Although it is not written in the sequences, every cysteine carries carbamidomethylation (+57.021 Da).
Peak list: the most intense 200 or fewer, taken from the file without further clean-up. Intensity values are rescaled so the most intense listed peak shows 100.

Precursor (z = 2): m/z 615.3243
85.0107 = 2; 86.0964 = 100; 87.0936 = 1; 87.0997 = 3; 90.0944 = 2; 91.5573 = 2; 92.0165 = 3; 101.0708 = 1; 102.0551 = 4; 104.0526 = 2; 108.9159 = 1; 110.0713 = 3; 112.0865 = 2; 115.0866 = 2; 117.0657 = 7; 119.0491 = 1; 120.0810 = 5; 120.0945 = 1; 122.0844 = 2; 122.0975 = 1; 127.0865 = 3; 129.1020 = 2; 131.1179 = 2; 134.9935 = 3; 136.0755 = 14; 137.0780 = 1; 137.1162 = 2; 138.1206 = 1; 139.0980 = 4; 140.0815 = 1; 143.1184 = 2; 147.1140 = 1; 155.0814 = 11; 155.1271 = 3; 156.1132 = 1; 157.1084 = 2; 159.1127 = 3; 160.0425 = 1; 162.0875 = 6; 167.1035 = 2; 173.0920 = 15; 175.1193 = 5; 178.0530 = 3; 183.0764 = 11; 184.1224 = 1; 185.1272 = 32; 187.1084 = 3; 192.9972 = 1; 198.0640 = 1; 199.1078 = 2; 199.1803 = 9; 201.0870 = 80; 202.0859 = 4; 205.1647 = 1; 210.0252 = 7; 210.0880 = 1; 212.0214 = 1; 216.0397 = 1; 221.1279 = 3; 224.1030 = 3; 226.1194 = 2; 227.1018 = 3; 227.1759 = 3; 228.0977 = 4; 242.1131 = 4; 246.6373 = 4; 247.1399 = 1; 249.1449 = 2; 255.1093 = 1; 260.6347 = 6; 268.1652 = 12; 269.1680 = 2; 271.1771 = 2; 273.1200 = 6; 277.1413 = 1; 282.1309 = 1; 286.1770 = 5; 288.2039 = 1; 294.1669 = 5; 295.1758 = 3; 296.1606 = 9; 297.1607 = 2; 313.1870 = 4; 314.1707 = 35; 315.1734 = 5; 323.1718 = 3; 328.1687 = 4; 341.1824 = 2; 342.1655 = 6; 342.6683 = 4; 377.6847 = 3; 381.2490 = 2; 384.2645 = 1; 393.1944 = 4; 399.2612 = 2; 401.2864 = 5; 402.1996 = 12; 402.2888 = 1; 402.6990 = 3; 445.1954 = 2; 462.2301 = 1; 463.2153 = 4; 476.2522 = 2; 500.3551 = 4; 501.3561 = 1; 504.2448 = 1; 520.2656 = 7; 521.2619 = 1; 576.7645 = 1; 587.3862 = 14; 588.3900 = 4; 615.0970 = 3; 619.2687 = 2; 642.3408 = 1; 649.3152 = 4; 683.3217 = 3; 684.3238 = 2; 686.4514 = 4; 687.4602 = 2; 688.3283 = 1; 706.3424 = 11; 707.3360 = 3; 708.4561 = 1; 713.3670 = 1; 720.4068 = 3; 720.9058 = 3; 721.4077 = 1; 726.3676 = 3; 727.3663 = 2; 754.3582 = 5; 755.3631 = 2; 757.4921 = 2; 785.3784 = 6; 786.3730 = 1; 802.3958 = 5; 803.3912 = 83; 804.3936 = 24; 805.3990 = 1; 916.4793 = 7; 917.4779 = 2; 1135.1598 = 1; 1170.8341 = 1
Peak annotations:
| m/z | ion |
|---|---|
| 185.13 | y1 +R[Label:13C(6)15N(4)] |
| 463.22 | y3 +YD |
| 649.32 | y5 +SV |
| 706.34 | y6 +G |
| 803.39 | y7 +P |
| 402.20 | y7^2 |
| 916.48 | y8 +I |
| 201.09 | b2 +EA |
| 314.17 | b3 +I |
| 688.33 | y6-H2O |
| 785.38 | y7-H2O |
| 393.19 | y7-H2O^2 |
| 183.08 | b2-H2O |
| 296.16 | b3-H2O |
| 102.06 | a1 |
| 173.09 | a2 |
| 286.18 | a3 |
| 127.09 | internal-PG-CO |
| 155.08 | internal-PG |
| 159.11 | internal-SV-CO |
| 187.11 | internal-SV |
| 199.18 | internal-II-CO |
| 224.10 | internal-PGS-H2O |
| 227.18 | internal-II |
| 242.11 | internal-PGS |
| 268.17 | internal-IPG |
| 341.18 | internal-PGSV |
| 381.25 | internal-IIPG |
| 504.24 | internal-PGSVY |
| 619.27 | internal-PGSVYD |
| 86.10 | imm(L/I) |
| 136.08 | imm(Y) |
| 87.10 | imm(L/I) iso1 |
| 137.08 | imm(Y) iso1 |
| 269.17 | internal-IPG iso1 |
| 297.16 | b3-H2O iso1 |
| 315.17 | b3 iso1 |
| 402.70 | y7^2 iso1 |
| 804.39 | y7 iso1 |
| 805.40 | y7 iso2 |
| 917.48 | y8 iso1 |
Possible sequences: {"EAIIPGSVYDR[Label:13C(6)15N(4)]": "99%"}
Formula: C48[13C]6H86N10[15N]4O18
Calculated monoisotopic mass: 1228.6327 Da
Matched intensity: 67%
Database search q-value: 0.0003
Organism: Homo sapiens
Measured neutral mass: 1228.634 Da
Order taken from the database: E1-A2, S7-V8, Y9-D10

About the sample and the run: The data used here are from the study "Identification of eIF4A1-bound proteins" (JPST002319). Species sampled: Homo sapiens. Conditions of this sample: strain: HEK293; material: cells; extract: streptavidin pulldown; silac mix: light naive cells vs heavy SBP-tagged eIF4A1-expressing cells. The protease here was trypsin. The instrument used was Q Exactive.